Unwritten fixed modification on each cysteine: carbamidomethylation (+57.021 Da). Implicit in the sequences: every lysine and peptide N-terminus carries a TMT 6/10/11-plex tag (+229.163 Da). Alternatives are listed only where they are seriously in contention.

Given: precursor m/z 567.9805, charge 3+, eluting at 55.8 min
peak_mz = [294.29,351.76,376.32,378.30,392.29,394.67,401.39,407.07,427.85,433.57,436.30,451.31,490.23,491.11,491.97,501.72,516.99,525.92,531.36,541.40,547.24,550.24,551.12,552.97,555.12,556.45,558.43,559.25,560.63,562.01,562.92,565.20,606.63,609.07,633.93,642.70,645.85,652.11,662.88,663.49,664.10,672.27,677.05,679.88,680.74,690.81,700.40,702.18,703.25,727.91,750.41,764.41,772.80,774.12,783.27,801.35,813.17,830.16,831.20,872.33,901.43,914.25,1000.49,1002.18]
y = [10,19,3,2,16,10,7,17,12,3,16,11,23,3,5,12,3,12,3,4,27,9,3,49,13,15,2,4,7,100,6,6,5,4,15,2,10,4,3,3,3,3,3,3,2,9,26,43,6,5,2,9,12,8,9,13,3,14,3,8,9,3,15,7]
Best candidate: LFPLTAQHENFR (high, 99%)
PTMs: only the fixed ones | Formula: C76[13C]4H121N20[15N]O20 | Monoisotopic mass: 1700.9201 Da | Precursor error: -0.3 ppm | Cleavages seen: 10 of 11 | Species: Mus musculus | Neutral mass: 1700.920 Da | Termini: one end was not made by the enzyme | Stretches of unproven order: L1-F2
Fragment ions: y(5)(2+) at 351.76 | b(6)-H2O(2+) at 427.85 | y(7)(2+) at 451.31 | b(2) at 490.23 | b(2) M+1 at 491.11 | y(8)(2+) at 501.72 | y(4)-H2O at 547.24 | y(9)(2+) at 558.43 | a(3) at 559.25 | prec-H2O(3+) at 562.01 | y(4) at 565.20 | y(10)(2+) at 606.63 | b(9)(2+) at 633.93 | b(10)(2+) at 690.81 | b(4) at 700.40 | y(5) at 702.18 | y(5) M+1 at 703.25 | b(11)(2+) at 764.41 | b(5) at 801.35 | y(6) at 830.16 | y(6) M+1 at 831.20 | y(7) at 901.43 | b(7) at 1000.49

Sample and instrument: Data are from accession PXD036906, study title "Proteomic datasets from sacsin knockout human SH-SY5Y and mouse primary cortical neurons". Sampled organism(s): Mus musculus. Digested with trypsin. For these spectra the fragmentation method was CID. Expect fragment mass errors of up to 0.5 m/z.